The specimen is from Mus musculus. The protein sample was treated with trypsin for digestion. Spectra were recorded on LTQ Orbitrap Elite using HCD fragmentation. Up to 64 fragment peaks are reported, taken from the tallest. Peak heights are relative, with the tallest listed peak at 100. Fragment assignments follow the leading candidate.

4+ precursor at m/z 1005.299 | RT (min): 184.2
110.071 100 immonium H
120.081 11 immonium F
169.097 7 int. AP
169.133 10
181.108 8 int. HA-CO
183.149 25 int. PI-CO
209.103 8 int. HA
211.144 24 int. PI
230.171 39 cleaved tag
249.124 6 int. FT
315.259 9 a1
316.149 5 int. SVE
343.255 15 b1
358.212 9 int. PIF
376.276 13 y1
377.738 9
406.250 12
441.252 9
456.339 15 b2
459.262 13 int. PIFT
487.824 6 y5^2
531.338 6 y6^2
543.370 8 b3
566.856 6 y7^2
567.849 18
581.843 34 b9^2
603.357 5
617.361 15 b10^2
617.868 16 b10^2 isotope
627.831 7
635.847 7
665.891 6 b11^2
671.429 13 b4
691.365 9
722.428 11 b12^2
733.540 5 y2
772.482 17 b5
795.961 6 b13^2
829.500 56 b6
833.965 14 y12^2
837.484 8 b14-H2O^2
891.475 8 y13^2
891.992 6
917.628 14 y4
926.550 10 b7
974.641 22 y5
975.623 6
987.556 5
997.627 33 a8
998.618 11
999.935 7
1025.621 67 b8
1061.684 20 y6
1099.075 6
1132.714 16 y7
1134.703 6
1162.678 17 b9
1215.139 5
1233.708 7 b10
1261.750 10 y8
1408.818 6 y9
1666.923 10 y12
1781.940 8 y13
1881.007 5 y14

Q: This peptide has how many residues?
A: The peptide is 32 residues long.

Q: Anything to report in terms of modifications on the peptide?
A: Yes. Reportable: a TMT 6/10/11-plex tag on the N-terminus, a TMT 6/10/11-plex tag on K31 and a TMT 6/10/11-plex tag on K32.

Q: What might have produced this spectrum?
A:
* [TMT6plex]-LISQTGPVHAPIFTMSVEVDGSNFEASGPSK[TMT6plex]K[TMT6plex]	99%

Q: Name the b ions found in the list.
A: b1, b2, b3, b4, b5, b6, b7, b8, b9, b10, b11, b12 and b13.